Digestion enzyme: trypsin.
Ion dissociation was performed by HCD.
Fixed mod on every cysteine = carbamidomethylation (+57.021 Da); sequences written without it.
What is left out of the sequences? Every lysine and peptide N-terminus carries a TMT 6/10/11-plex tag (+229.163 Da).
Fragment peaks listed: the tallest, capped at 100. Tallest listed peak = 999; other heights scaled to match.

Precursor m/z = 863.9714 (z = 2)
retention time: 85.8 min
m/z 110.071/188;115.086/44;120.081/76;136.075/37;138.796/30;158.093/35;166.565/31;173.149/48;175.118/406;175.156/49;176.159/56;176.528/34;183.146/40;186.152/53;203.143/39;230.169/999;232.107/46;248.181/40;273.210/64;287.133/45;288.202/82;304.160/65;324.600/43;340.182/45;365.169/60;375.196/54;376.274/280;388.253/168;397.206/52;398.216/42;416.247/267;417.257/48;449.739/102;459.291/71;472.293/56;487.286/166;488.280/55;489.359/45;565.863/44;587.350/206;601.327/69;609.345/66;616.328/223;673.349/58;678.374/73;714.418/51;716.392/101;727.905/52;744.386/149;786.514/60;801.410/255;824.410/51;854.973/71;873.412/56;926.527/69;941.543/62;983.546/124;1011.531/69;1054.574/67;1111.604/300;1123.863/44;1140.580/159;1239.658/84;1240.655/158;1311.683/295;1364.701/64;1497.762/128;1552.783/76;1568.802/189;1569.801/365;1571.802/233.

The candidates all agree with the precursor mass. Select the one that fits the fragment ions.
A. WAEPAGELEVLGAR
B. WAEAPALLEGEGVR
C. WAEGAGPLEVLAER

C, i.e. WAEGAGPLEVLAER. Matched fragment ions of the b and y series: 7 for A, 7 for B and 21 for C.

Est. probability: 0.99
Matched peaks: 158.093 y1-NH3, 175.118 y1, 230.169 intact tag, 287.133 y2-NH3, 304.160 y2, 375.196 y3, 388.253 a1, 397.206 int. GPLE, 416.247 b1, 459.291 a2, 487.286 b2, 488.280 y4, 587.350 y5, 616.328 b3, 673.349 b4, 716.392 y6, 744.386 b5, 801.410 b6, 926.527 y8, 983.546 y9, 1011.531 b8, 1054.574 y10, 1111.604 y11, 1140.580 b9, 1239.658 b10, 1240.655 y12, 1311.683 y13